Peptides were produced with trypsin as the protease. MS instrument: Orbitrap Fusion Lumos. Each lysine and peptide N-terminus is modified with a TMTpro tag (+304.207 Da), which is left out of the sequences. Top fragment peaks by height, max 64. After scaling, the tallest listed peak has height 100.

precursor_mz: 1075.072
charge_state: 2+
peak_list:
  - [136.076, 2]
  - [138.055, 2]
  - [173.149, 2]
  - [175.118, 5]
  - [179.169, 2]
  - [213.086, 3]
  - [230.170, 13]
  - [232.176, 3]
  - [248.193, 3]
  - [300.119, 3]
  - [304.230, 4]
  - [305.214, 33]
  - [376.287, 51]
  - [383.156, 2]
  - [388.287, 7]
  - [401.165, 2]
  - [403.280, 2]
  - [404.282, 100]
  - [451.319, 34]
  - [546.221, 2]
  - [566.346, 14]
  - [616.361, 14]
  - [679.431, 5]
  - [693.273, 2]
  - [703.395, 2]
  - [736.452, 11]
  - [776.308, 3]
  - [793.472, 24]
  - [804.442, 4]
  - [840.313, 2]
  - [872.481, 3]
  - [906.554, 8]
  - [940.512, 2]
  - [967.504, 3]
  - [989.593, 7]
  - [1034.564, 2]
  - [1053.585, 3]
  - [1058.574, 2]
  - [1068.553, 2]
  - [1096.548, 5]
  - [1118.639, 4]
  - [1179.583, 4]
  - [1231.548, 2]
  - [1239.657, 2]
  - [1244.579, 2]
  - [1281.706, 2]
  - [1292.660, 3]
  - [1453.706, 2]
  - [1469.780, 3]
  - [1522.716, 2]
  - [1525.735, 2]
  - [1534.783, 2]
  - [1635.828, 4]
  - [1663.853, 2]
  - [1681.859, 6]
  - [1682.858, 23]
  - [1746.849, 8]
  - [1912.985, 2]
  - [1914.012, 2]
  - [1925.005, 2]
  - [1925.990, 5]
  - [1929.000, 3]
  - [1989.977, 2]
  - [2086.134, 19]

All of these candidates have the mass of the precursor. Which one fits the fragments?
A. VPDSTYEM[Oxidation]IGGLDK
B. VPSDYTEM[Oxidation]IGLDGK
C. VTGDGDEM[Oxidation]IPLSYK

Candidate A. In terms of matched b and y ions, the counts are 13 for A, 9 for B and 2 for C.

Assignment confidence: confident
Interpreted peaks:
136.076,imm(Y)
213.086,int. PD
300.119,int. PDS
305.214,whole tag
376.287,a1
401.165,int. PDST
404.282,b1
451.319,y1
566.346,y2
616.361,b3
679.431,y3
693.273,int. PDSTYE
703.395,b4
736.452,y4
793.472,y5
804.442,b5
906.554,y6
967.504,b6
989.593,y7-CH4SO
1053.585,y7
1068.553,a7
1096.548,b7
1118.639,y8-CH4SO
1179.583,b8-CH4SO
1281.706,y9-CH4SO
1292.660,b9-CH4SO
1469.780,y11-CH4SO
1681.859,y13-CH4SO